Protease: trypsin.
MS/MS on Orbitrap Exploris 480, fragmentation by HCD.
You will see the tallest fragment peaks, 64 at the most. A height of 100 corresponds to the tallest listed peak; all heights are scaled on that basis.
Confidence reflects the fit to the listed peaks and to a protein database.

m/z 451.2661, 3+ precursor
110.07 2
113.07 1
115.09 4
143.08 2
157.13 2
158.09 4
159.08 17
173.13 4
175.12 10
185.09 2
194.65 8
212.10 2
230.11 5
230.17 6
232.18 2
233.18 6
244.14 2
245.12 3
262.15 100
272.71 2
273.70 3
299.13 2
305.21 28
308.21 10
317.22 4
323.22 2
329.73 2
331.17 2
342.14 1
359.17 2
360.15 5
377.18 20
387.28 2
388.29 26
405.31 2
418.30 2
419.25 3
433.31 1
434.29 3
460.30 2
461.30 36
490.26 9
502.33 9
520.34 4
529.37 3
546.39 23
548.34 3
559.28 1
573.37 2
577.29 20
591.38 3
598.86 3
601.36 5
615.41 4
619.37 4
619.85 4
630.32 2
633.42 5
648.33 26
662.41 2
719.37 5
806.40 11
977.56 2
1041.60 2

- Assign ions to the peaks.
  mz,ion
305.21,whole tag
648.33,y6+
546.39,b2+
806.40,y8+
175.12,y1+
308.21,b3-H2O++
490.26,y4+
633.42,b3+
719.37,y7+
230.11,internal-ATG
615.41,b3-H2O+
619.85,y9++
158.09,y1-NH3+
317.22,b3++
591.38,internal-K(+304.21)SA
273.70,b2++
529.37,b2-NH3+
630.32,y6-H2O+
212.10,internal-ATG-H2O
573.37,internal-K(+304.21)SA-H2O

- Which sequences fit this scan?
  1. LK(+304.21)SATGSEVR (prob. 0.99)